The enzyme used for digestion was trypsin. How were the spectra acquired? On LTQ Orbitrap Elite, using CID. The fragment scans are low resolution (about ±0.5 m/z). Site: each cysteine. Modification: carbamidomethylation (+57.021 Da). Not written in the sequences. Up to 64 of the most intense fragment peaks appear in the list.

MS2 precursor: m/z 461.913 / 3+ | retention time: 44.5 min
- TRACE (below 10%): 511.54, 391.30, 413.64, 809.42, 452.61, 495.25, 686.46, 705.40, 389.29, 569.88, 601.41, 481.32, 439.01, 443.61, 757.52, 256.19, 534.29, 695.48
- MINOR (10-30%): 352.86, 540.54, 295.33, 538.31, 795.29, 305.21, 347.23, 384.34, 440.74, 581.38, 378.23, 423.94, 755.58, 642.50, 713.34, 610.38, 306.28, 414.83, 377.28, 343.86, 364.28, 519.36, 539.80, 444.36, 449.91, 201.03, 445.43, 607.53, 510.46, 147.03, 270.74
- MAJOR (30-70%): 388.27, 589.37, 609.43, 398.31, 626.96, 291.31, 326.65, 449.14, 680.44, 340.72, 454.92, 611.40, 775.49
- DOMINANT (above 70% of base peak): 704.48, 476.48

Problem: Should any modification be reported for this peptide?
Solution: Modifications to report: none.

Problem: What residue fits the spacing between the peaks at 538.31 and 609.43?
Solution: The gap equals 71.12 and corresponds to alanine (A), which has a residue mass of 71.04.

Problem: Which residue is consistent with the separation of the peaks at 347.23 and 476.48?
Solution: Observed 129.25, residue mass 129.04, matched to glutamate (E).

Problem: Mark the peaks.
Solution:
m/z 147.03: y1
m/z 295.33: y5^2+
m/z 305.21: b6^2+
m/z 340.72: b7^2+
m/z 347.23: y3
m/z 352.86: y6^2+
m/z 388.27: y7^2+
m/z 398.31: b8^2+
m/z 423.94: y8^2+
m/z 454.92: b9^2+
m/z 476.48: y4
m/z 519.36: b10^2+
m/z 538.31: b5
m/z 569.88: b11^2+
m/z 589.37: y5
m/z 607.53: y11^2+
m/z 609.43: b6
m/z 610.38: b6 M+1
m/z 680.44: b7
m/z 704.48: y6
m/z 705.40: y6 M+1
m/z 757.52: y7-18
m/z 775.49: y7
m/z 795.29: b8

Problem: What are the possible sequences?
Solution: AVHMVAADLETVK - 0.90